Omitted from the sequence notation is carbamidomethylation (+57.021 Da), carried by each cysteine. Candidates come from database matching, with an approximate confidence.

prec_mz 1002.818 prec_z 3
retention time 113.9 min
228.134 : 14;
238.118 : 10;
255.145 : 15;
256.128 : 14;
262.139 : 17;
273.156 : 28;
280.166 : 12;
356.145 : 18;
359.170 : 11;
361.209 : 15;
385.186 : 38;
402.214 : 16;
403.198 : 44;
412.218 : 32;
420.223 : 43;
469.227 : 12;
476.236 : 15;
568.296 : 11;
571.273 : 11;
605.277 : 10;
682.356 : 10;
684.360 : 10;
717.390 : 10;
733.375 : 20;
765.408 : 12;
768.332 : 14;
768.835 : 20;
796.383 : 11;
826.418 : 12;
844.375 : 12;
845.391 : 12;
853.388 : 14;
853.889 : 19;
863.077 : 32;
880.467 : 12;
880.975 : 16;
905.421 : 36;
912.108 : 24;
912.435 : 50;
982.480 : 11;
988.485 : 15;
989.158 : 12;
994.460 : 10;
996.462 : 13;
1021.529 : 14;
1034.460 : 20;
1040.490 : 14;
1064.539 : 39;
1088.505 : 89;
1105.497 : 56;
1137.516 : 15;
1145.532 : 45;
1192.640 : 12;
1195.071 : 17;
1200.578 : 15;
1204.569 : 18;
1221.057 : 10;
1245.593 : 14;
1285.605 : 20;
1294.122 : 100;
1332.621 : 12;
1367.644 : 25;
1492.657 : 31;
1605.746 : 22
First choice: [+43.0058]-KTFPTVNPSTGEVICQVAEGDKEDVDK
Assignment confidence: 0.99
Other possibilities: -
PTMs: carbamylation on the N-terminus
Theoretical neutral mass: 3005.4288 Da
Explained intensity: 62%
Backbone bonds with an ion: 19 of 26
Protein's organism: Homo sapiens
Observed mass: 3005.432 Da
Order not shown by the fragments: K1-T2, P8-S9, T10-V13, G20-D21, D26-K27
Explained peaks:
262.139 → y2
361.209 → y3
476.236 → y4
605.277 → y5
733.375 → y6
905.421 → y8
1034.460 → y9
1105.497 → y10
1204.569 → y11
1332.621 → y12
1492.657 → y13
1605.746 → y14
996.462 → y18^2+
1088.505 → y20^2+
1145.532 → y21^2+
1195.071 → y22^2+
1245.593 → y23^2+
1294.122 → y24^2+
863.077 → y24^3+
1367.644 → y25^2+
273.156 → b2
420.223 → b3
717.390 → b6
255.145 → b2-H2O
256.128 → b2-NH3
402.214 → b3-H2O
403.198 → b3-NH3
1285.605 → b12-NH3
228.134 → int QV
412.218 → int PTVN
571.273 → int PSTGEV

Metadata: Source species: Homo sapiens. Experimental condition: strain: LoVo. Digestion protease: trypsin. Spectra were acquired by HCD fragmentation.